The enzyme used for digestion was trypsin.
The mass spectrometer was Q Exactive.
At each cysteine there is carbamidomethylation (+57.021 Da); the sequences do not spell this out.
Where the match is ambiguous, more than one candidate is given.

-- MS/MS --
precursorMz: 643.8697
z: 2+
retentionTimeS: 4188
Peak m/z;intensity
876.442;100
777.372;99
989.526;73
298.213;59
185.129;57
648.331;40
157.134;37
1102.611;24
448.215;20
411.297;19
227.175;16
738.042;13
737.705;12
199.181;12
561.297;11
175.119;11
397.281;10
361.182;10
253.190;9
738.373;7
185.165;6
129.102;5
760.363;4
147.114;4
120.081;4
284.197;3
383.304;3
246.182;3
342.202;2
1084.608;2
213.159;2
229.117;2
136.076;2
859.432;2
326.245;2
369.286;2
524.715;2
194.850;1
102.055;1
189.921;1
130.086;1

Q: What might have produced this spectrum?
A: AIILVESLSGER
P(correct): 99%
Next best: none

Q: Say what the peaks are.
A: y_1 = 175.119, y_3 = 361.182, y_4 = 448.215, y_5 = 561.297, y_6 = 648.331, y_7 = 777.372, y_8 = 876.442, y_9 = 989.526, y_10 = 1102.611, b_2 = 185.129, b_3 = 298.213, b_4 = 411.297, y_10-H2O = 1084.608, a_2 = 157.134, a_4 = 383.304, internal LV-CO = 185.165, internal II-CO = 199.181, internal LV = 213.159, internal II = 227.175, internal VE = 229.117, internal ILV = 326.245, internal LVE = 342.202, imm E = 102.055

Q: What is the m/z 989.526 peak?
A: m/z: 989.526 | Ion: y_9 | Description: the last 9 residues (LVESLSGER), charge 1+

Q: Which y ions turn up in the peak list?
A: y1, y3, y4, y5, y6, y7, y8, y9 and y10.

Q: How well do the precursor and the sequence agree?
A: Calc. m/z 643.8694, error +0.5 ppm.

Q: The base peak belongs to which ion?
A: m/z 876.442 is identified as y_8, representing the last 8 residues (VESLSGER), charge 1+.